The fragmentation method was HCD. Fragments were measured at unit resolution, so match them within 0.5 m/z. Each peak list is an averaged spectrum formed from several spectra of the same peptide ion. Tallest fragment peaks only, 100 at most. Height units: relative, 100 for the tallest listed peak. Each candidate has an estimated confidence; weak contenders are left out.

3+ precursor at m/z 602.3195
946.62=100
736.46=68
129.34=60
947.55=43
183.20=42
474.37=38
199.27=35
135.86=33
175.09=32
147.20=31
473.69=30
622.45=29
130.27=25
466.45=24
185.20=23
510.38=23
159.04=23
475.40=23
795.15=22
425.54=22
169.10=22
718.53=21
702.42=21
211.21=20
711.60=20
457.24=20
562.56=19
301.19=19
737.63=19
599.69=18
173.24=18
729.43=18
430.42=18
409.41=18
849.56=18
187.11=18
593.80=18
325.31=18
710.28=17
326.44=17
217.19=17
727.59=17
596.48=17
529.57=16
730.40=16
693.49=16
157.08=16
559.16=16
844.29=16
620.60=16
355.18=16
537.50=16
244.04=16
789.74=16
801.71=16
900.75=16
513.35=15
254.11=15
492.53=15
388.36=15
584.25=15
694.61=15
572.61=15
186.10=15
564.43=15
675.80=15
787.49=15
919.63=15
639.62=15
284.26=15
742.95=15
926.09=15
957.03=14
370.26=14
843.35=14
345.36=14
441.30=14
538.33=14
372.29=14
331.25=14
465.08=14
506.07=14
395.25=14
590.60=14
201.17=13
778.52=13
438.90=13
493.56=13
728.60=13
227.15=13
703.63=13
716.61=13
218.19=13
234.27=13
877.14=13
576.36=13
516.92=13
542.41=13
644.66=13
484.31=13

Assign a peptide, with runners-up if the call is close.
GQDASSSLLPINFSGLAK (0.99)

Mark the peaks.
{"y1": 147.20, "b2-NH3": 169.10, "y2-NH3": 201.17, "y2": 218.19, "b3": 301.19, "y3": 331.25, "b4-NH3": 355.18, "b4": 372.29, "y4": 388.36, "b9^2+": 430.42, "y9^2+": 473.69, "y5": 475.40, "y6": 622.45, "y7": 736.46, "y7 isotope": 737.63, "y8": 849.56, "y9": 946.62, "y9 isotope": 947.55}